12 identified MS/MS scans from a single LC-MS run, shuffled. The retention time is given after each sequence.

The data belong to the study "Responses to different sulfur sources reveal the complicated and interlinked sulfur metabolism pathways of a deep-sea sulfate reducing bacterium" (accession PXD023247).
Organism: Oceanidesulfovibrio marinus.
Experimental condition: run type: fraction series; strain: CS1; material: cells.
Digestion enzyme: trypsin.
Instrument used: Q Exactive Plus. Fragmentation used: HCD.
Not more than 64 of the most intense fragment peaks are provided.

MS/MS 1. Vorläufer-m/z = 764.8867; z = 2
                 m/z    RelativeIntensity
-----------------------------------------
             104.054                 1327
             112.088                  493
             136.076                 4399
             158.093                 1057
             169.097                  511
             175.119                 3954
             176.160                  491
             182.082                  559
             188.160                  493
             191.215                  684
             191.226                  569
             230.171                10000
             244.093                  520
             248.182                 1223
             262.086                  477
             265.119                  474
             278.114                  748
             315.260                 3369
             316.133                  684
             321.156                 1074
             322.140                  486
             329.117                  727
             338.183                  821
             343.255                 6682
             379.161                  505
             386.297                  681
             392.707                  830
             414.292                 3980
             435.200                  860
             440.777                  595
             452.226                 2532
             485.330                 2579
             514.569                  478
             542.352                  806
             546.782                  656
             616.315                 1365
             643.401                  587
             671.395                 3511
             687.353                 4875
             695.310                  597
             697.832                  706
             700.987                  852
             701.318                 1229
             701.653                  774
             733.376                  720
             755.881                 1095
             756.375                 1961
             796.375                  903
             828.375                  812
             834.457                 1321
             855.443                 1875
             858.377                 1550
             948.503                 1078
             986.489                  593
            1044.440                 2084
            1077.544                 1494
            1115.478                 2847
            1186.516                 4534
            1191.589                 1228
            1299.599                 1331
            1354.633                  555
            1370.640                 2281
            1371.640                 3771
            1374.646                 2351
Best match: [TMT6plex]-LAAGEYNENYR
Reliability: firm, 99%
Matched peaks: immonium R-NH3 at 112.088 | immonium Y at 136.076 | y1-NH3 at 158.093 | y1 at 175.119 | whole tag at 230.171 | int. NE at 244.093 | int. YN at 278.114 | a1 at 315.260 | y2-NH3 at 321.156 | y2 at 338.183 | b1 at 343.255 | a2 at 386.297 | b2 at 414.292 | y3-NH3 at 435.200 | y3 at 452.226 | b3 at 485.330 | b4 at 542.352 | a5 at 643.401 | b5 at 671.395 | y5 at 695.310 | prec-H2O++ at 755.881 | prec-NH3++ at 756.375 | b6 at 834.457 | y6 at 858.377 | b7 at 948.503 | y8 at 1044.440 | b8 at 1077.544 | y9 at 1115.478 | y10 at 1186.516 | b9 at 1191.589
Elution time: 21.7 minutes

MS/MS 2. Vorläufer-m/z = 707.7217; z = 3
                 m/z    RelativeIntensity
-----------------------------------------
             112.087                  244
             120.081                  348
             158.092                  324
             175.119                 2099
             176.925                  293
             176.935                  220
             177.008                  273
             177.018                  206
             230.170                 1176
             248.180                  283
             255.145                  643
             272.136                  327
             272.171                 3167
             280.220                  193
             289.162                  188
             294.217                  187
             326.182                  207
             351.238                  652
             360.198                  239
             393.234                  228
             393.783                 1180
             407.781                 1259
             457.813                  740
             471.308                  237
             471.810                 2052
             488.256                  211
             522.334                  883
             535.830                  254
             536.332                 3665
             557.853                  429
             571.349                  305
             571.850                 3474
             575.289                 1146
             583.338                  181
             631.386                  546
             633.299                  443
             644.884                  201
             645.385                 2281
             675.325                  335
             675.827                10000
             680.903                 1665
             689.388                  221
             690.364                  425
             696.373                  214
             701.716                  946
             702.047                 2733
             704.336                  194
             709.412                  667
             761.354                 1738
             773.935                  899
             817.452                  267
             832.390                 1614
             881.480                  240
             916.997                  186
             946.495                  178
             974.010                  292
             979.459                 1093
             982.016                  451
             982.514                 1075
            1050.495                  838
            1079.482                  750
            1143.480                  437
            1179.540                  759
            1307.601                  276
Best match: [TMT6plex]-K[TMT6plex]NLQEAFAGESQANR
Reliability: firm, 99%
Matched peaks: immonium R-NH3 at 112.087 | immonium F at 120.081 | y1-NH3 at 158.092 | y1 at 175.119 | whole tag at 230.170 | y2-NH3 at 272.136 | y2 at 289.162 | b1++ at 294.217 | b2++ at 351.238 | y3 at 360.198 | b3++ at 407.781 | b4++ at 471.810 | y4 at 488.256 | b5++ at 536.332 | b6++ at 571.850 | y5 at 575.289 | b7++ at 645.385 | b8++ at 680.903 | prec-H2O+++ at 701.716 | prec-NH3+++ at 702.047 | y6 at 704.336 | b9++ at 709.412 | y7 at 761.354 | b10++ at 773.935 | b11++ at 817.452 | y8 at 832.390 | b12++ at 881.480 | b13++ at 916.997 | y9 at 979.459 | y10 at 1050.495 | y11 at 1179.540 | y12 at 1307.601
Elution time: 25.3 minutes

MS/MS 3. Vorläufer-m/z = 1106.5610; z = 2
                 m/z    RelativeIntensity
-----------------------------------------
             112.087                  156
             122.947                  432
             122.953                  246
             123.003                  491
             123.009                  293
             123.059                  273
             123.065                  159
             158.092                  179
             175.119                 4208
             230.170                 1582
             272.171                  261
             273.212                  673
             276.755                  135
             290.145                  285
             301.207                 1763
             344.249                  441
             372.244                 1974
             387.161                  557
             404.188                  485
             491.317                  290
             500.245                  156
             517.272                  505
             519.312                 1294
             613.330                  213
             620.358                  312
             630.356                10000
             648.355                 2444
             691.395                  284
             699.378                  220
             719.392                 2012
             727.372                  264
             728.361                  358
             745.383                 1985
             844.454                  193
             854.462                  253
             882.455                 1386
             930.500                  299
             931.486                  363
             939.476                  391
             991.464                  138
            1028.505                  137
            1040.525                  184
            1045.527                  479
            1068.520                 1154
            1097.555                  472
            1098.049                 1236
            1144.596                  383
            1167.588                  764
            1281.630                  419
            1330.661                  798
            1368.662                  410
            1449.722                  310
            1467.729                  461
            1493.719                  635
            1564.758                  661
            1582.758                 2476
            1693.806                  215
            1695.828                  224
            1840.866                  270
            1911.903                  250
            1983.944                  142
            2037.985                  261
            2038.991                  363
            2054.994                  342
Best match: [TMT6plex]-AAFEAYGEVNSVN[Deamidated]LINDR
Reliability: firm, 99%
Matched peaks: immonium R-NH3 at 112.087 | y1-NH3 at 158.092 | y1 at 175.119 | whole tag at 230.170 | a1 at 273.212 | y2 at 290.145 | b1 at 301.207 | a2 at 344.249 | b2 at 372.244 | y3-NH3 at 387.161 | y3 at 404.188 | a3 at 491.317 | y4-NH3 at 500.245 | y4 at 517.272 | b3 at 519.312 | y5-NH3 at 613.330 | a4 at 620.358 | y5 at 630.356 | b4 at 648.355 | a5 at 691.395 | b5 at 719.392 | y6-H2O at 727.372 | y6-NH3 at 728.361 | y6 at 745.383 | y7 at 844.454 | a6 at 854.462 | b6 at 882.455 | y8 at 931.486 | b7 at 939.476 | y9-NH3 at 1028.505 | a8 at 1040.525 | y9 at 1045.527 | b8 at 1068.520 | prec-H2O++ at 1097.555 | prec-NH3++ at 1098.049 | y10 at 1144.596 | b9 at 1167.588 | b10 at 1281.630 | y12 at 1330.661 | b11 at 1368.662 | b12-H2O at 1449.722 | b12 at 1467.729 | y13 at 1493.719 | y14 at 1564.758 | b13 at 1582.758 | y15 at 1693.806 | b14 at 1695.828 | y16 at 1840.866 | y17 at 1911.903 | b17 at 2037.985 | b17 M+1 at 2038.991
Elution time: 43.3 minutes

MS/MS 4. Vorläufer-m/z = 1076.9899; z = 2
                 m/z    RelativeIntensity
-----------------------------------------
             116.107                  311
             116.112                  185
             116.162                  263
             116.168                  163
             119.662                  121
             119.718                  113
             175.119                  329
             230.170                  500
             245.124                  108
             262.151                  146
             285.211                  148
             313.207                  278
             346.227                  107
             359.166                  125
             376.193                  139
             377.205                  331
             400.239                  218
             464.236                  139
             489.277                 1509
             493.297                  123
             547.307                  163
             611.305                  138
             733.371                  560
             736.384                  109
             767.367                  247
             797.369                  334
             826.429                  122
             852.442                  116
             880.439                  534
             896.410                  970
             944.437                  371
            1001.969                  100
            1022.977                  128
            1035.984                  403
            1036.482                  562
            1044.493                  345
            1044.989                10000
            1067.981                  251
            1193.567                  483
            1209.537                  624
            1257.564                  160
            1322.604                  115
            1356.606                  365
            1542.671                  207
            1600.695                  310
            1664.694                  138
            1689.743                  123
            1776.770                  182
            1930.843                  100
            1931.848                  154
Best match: [TMT6plex]-M[Oxidation]SFGEFPTDEYDLNSR
Reliability: firm, 99%
Matched peaks: y1 at 175.119 | whole tag at 230.170 | y2-NH3 at 245.124 | y2 at 262.151 | y3-NH3 at 359.166 | y3 at 376.193 | b1 at 377.205 | b2-CH4SO at 400.239 | b2 at 464.236 | y4 at 489.277 | b3-CH4SO at 547.307 | b3 at 611.305 | b5-CH4SO at 733.371 | y6 at 767.367 | b5 at 797.369 | b6-CH4SO at 880.439 | y7 at 896.410 | b6 at 944.437 | prec-CH4SO++ at 1044.989 | prec-H2O++ at 1067.981 | b9-CH4SO at 1193.567 | y10 at 1209.537 | b9 at 1257.564 | b10-CH4SO at 1322.604 | y11 at 1356.606 | y13 at 1542.671 | b12-CH4SO at 1600.695 | b12 at 1664.694 | y14 at 1689.743 | y15 at 1776.770
Elution time: 38.6 minutes

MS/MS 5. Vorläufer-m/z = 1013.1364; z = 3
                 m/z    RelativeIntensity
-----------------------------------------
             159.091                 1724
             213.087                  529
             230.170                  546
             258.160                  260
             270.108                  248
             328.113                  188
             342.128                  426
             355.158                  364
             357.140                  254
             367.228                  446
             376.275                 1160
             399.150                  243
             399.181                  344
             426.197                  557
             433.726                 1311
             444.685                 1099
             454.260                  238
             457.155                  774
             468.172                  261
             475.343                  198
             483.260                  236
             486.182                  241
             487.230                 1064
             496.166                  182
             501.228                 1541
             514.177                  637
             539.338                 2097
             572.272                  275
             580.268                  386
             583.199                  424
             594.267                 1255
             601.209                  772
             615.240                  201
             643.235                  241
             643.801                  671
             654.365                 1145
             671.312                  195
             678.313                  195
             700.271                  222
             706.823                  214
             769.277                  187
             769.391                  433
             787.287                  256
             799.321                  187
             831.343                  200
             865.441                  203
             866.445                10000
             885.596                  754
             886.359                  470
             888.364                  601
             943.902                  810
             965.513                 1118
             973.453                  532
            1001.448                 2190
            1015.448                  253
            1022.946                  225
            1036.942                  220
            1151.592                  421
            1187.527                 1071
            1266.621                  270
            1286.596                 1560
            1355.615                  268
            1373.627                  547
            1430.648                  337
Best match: [TMT6plex]-HSGC[Carbamidomethyl]C[Carbamidomethyl]GIWVSGPDEDWVPDDYK[TMT6plex]
Reliability: firm, 99%
Matched peaks: immonium W at 159.091 | int. PD at 213.087 | whole tag at 230.170 | int. GPD at 270.108 | int. PDD at 328.113 | int. PDE at 342.128 | int. SGPD at 357.140 | b1 at 367.228 | y1 at 376.275 | int. GPDE at 399.150 | y5++ at 433.726 | b6++ at 444.685 | b2 at 454.260 | int. PDED at 457.155 | y6++ at 483.260 | b7++ at 501.228 | y2 at 539.338 | b8++ at 594.267 | int. PDEDW at 643.235 | b9++ at 643.801 | y3 at 654.365 | b4 at 671.312 | b10-H2O++ at 678.313 | b11-H2O++ at 706.823 | y4 at 769.391 | b5 at 831.343 | y5 at 866.445 | b6 at 888.364 | b15++ at 943.902 | y6 at 965.513 | a7 at 973.453 | b7 at 1001.448 | b16++ at 1036.942 | y7 at 1151.592 | b8 at 1187.527 | y8 at 1266.621 | b9 at 1286.596 | b10-H2O at 1355.615 | b10 at 1373.627 | b11 at 1430.648
Elution time: 43.0 minutes

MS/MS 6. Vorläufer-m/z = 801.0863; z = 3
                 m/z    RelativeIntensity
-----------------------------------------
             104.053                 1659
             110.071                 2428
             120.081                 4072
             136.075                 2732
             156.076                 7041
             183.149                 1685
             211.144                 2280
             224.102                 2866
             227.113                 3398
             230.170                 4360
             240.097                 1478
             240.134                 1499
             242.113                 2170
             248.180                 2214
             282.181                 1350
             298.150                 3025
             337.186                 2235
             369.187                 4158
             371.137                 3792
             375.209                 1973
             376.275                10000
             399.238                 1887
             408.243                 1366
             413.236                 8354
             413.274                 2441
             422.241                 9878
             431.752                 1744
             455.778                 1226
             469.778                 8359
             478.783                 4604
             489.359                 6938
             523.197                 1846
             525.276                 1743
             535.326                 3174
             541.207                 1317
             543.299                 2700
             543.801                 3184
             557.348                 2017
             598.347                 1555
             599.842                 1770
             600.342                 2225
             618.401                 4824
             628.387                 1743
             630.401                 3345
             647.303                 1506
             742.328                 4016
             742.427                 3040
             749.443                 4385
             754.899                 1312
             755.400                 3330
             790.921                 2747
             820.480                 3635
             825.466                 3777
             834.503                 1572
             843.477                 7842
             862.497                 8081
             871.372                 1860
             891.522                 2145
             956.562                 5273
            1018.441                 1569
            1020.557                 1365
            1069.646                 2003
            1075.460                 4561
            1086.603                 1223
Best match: [TMT6plex]-VVEANTLLSGLGFEGC[Carbamidomethyl]GVAAAH
Reliability: firm, 99%
Matched peaks: immonium H at 110.071 | immonium F at 120.081 | y1 at 156.076 | y2 at 227.113 | whole tag at 230.170 | y3 at 298.150 | y4 at 369.187 | y6 at 525.276 | b3 at 557.348 | b4 at 628.387 | y8 at 742.328 | b5 at 742.427 | b6-H2O at 825.466 | b6 at 843.477 | y9 at 871.372 | b7 at 956.562 | y10 at 1018.441 | b8 at 1069.646 | y11 at 1075.460
Elution time: 54.7 minutes

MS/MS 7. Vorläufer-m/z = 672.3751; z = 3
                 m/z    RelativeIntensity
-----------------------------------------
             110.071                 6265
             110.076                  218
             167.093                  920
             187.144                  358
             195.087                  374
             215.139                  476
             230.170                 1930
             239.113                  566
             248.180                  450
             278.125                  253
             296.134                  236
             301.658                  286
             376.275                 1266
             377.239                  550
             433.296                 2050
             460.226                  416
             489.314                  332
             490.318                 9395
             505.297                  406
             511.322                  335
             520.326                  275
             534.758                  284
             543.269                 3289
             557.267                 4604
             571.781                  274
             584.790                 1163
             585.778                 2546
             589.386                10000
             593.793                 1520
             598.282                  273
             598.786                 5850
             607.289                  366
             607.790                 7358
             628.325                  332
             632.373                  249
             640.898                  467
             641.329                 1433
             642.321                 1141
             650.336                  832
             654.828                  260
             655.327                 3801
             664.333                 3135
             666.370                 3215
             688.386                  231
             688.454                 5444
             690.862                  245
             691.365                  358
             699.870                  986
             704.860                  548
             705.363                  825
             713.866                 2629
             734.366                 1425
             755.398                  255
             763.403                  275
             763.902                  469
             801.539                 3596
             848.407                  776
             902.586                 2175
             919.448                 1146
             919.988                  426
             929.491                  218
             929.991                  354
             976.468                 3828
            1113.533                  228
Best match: [TMT6plex]-FQGGN[Deamidated]NAGHTLVVGGK[TMT6plex]
Reliability: good, 95%
Matched peaks: immonium H at 110.071 | int. GH-CO at 167.093 | int. TL-CO at 187.144 | int. GH at 195.087 | int. TL at 215.139 | whole tag at 230.170 | int. HT at 239.113 | int. GHT-H2O at 278.125 | int. GHT at 296.134 | y1 at 376.275 | b1 at 377.239 | y2 at 433.296 | y3 at 490.318 | b2 at 505.297 | y8-H2O++ at 511.322 | y8++ at 520.326 | b9++ at 557.267 | y4 at 589.386 | b10-H2O++ at 598.786 | b10++ at 607.790 | y11-H2O++ at 632.373 | b11-H2O++ at 655.327 | b11++ at 664.333 | prec-H2O+++ at 666.370 | y5 at 688.454 | b12-H2O++ at 704.860 | b12-H2O++ M+1 at 705.363 | b12++ at 713.866 | b5 at 734.366 | b13++ at 763.403 | b13++ M+1 at 763.902 | y6 at 801.539 | b6 at 848.407 | y7 at 902.586 | b7 at 919.448 | b8 at 976.468 | b9 at 1113.533
Elution time: 28.0 minutes

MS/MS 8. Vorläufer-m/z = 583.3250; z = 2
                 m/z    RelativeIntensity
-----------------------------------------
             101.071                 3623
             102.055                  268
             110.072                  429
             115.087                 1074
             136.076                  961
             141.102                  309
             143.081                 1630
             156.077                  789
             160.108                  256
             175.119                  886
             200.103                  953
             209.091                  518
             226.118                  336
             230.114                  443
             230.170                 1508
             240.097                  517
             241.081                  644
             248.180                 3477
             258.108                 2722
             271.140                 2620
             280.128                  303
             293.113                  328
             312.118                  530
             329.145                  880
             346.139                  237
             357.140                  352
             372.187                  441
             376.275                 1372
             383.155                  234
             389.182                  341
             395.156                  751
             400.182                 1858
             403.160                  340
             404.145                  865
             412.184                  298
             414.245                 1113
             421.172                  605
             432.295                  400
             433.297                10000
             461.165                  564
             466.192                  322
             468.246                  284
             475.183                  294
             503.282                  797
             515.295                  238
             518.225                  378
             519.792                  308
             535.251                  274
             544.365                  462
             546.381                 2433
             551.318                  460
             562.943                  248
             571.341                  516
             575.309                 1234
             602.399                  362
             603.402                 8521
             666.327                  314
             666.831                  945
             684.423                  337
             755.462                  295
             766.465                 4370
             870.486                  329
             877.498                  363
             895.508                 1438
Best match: AAQEYGIGK[TMT6plex]
Reliability: firm, 99%
Matched peaks: immonium Q at 101.071 | immonium E at 102.055 | a2 at 115.087 | immonium Y at 136.076 | b2 at 143.081 | int. AQ at 200.103 | int. QE-CO at 230.114 | whole tag at 230.170 | int. QE-H2O at 240.097 | int. QE at 258.108 | b3 at 271.140 | int. EY at 293.113 | int. AQE at 329.145 | a4 at 372.187 | y1 at 376.275 | b4-NH3 at 383.155 | b4 at 400.182 | int. QEY-H2O at 403.160 | int. QEY at 421.172 | y2 at 433.297 | y7-H2O++ at 503.282 | y3 at 546.381 | y4 at 603.402 | y5 at 766.465 | y6-H2O at 877.498 | y6 at 895.508
Elution time: 17.9 minutes

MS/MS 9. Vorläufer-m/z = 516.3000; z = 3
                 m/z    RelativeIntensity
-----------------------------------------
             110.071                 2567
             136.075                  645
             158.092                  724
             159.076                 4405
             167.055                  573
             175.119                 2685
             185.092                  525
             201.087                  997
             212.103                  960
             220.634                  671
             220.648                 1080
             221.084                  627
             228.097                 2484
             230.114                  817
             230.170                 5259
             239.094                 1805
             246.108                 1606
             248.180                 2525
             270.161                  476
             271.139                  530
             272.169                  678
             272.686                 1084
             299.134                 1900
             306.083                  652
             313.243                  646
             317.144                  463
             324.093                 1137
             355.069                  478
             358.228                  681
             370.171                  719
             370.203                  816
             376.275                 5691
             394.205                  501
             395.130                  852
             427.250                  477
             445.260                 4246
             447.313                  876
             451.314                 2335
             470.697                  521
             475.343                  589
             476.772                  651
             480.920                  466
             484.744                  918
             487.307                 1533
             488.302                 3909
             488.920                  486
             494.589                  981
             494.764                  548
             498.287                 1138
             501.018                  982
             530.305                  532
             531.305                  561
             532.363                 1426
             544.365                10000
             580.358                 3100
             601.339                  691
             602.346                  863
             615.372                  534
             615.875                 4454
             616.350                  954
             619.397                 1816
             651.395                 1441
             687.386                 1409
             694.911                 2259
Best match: SASAAEEK[TMT6plex]PAK[TMT6plex]
Reliability: firm, 99%
Matched peaks: b2 at 159.076 | int. AE at 201.087 | int. ASA-H2O at 212.103 | b3-H2O at 228.097 | int. ASA at 230.114 | whole tag at 230.170 | b3 at 246.108 | y3++ at 272.686 | b4-H2O at 299.134 | b4 at 317.144 | b5-H2O at 370.171 | y1 at 376.275 | y2 at 447.313 | y4++ at 451.314 | int. EK[TMT6plex] at 487.307 | y3 at 544.365 | y6++ at 580.358 | y7++ at 615.875 | int. EEK[TMT6plex] at 616.350 | y8++ at 651.395 | int. AEEK[TMT6plex] at 687.386 | y9++ at 694.911
Elution time: 10.6 minutes

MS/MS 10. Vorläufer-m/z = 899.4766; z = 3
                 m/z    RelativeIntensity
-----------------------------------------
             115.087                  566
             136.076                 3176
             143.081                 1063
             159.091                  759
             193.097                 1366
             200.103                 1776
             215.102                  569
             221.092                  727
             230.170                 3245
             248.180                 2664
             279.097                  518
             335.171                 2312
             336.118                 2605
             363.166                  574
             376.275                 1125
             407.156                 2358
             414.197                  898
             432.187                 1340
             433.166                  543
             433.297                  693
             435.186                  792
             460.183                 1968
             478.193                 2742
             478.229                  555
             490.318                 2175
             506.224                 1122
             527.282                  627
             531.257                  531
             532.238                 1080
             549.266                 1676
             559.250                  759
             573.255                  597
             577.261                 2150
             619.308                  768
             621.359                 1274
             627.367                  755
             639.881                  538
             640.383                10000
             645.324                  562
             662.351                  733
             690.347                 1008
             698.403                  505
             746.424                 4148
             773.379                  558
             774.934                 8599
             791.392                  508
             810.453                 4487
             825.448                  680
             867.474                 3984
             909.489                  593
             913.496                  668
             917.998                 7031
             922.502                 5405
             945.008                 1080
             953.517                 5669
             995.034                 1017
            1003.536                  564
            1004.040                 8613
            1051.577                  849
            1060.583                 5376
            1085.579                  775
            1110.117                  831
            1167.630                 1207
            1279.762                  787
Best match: AAGYDVLTATNAGPDK[TMT6plex]PGFMGGK[TMT6plex]
Reliability: firm, 99%
Matched peaks: a2 at 115.087 | immonium Y at 136.076 | b2 at 143.081 | int. GY-CO at 193.097 | b3 at 200.103 | int. DV at 215.102 | int. GY at 221.092 | whole tag at 230.170 | int. YD at 279.097 | a4 at 335.171 | int. GYD at 336.118 | b4 at 363.166 | y1 at 376.275 | int. AGYD at 407.156 | y2 at 433.297 | int. GYDV at 435.186 | b5-H2O at 460.183 | b5 at 478.193 | y3 at 490.318 | a6 at 549.266 | b6-H2O at 559.250 | b6 at 577.261 | y4 at 621.359 | int. GPDK[TMT6plex] at 627.367 | y8++ at 640.383 | a7 at 662.351 | b7 at 690.347 | y10++ at 746.424 | b8-H2O at 773.379 | y11++ at 774.934 | b8 at 791.392 | y12++ at 810.453 | y6 at 825.448 | y13++ at 867.474 | y14-NH3++ at 909.489 | y14++ at 917.998 | y7 at 922.502 | y15-NH3++ at 945.008 | y15++ at 953.517 | y16-H2O++ at 995.034 | y16++ at 1004.040 | y17-H2O++ at 1051.577 | y17++ at 1060.583 | y18++ at 1110.117 | y19++ at 1167.630 | y8 at 1279.762
Elution time: 38.8 minutes

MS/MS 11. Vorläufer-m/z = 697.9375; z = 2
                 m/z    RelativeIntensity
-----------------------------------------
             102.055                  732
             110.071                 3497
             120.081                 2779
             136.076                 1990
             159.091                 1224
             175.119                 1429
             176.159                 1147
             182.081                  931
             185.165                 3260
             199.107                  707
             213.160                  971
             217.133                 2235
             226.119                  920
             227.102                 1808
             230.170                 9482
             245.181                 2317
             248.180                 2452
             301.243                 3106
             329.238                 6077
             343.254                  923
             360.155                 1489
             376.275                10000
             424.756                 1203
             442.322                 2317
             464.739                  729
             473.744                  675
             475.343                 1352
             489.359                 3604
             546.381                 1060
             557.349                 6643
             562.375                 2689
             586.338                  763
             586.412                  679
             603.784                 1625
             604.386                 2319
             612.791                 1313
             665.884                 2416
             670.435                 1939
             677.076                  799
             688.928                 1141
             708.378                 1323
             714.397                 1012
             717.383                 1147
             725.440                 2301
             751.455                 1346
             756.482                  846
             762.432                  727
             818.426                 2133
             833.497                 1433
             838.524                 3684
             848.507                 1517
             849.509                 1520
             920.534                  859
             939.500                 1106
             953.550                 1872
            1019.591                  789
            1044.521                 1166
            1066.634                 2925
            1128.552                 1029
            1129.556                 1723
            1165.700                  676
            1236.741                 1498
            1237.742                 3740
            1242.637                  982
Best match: [TMT6plex]-VIDLYSVK[TMT6plex]
Reliability: firm, 99%
Matched peaks: immonium Y at 136.076 | whole tag at 230.170 | a1 at 301.243 | b1 at 329.238 | y1 at 376.275 | b2 at 442.322 | y2 at 475.343 | b3 at 557.349 | y3 at 562.375 | b4 at 670.435 | prec-H2O++ at 688.928 | y4 at 725.440 | b5 at 833.497 | y5 at 838.524 | b6 at 920.534 | y6 at 953.550 | b7 at 1019.591 | y7 at 1066.634
Elution time: 45.3 minutes

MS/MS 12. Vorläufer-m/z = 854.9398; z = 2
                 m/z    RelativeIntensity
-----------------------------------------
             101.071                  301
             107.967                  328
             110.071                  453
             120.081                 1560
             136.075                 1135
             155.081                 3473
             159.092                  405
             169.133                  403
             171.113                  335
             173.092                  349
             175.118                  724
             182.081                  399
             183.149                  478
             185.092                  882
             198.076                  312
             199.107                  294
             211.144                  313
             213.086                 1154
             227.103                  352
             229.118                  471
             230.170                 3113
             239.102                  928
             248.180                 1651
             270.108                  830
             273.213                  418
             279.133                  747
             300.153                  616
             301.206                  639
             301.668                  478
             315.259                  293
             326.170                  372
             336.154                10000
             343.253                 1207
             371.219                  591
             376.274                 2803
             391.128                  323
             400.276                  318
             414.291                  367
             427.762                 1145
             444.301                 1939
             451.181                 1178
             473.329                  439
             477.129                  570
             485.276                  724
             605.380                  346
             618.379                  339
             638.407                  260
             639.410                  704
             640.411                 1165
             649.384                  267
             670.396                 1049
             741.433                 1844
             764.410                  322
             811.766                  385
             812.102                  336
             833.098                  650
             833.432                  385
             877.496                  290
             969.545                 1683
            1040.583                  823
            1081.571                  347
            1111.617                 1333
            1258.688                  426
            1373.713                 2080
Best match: [TMT6plex]-LTPEALDAAFDPGY
Reliability: firm, 99%
Matched peaks: immonium F at 120.081 | immonium Y at 136.075 | int. PG at 155.081 | int. TP-CO at 171.113 | y1 at 182.081 | int. DP-CO at 185.092 | int. TP at 199.107 | int. DP at 213.086 | int. PE at 227.103 | int. LD at 229.118 | whole tag at 230.170 | y2 at 239.102 | int. DPG at 270.108 | int. ALD at 300.153 | a1 at 315.259 | y3 at 336.154 | b1 at 343.253 | b2 at 444.301 | y4 at 451.181 | b4 at 670.396 | b5 at 741.433 | b7 at 969.545 | b8 at 1040.583 | b9 at 1111.617 | b10 at 1258.688 | b11 at 1373.713
Elution time: 55.9 minutes